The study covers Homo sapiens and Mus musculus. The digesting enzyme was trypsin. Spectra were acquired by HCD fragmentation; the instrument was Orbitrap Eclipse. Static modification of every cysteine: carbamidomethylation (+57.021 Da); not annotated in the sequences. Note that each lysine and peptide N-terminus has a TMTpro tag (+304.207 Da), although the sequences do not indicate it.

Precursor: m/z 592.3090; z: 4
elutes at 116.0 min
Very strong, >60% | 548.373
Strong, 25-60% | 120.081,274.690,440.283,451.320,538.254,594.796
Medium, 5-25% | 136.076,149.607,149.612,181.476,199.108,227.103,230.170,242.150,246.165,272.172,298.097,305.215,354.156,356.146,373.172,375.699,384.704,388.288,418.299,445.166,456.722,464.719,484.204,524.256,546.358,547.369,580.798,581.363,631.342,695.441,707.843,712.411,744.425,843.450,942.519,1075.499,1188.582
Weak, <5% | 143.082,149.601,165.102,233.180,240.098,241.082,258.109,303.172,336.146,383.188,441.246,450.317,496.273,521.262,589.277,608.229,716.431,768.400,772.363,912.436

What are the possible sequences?
FCHYYLPEEQFPK
How sure: 0.99
Close rivals: -

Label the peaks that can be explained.
120.081 -> imm. F, 136.076 -> imm. Y, 199.108 -> internal-PE-CO, 227.103 -> internal-PE, 240.098 -> internal-EQ-H2O, 258.109 -> internal-EQ, 274.690 -> y2^2, 298.097 -> internal-CH, 305.215 -> cleaved tag, 356.146 -> internal-PEE, 451.320 -> y1, 456.722 -> b4^2, 484.204 -> internal-PEEQ, 538.254 -> b5^2, 548.373 -> y2, 594.796 -> b6^2, 695.441 -> y3, 707.843 -> b8^2, 772.363 -> b9^2, 912.436 -> b4, 1075.499 -> b5, 1188.582 -> b6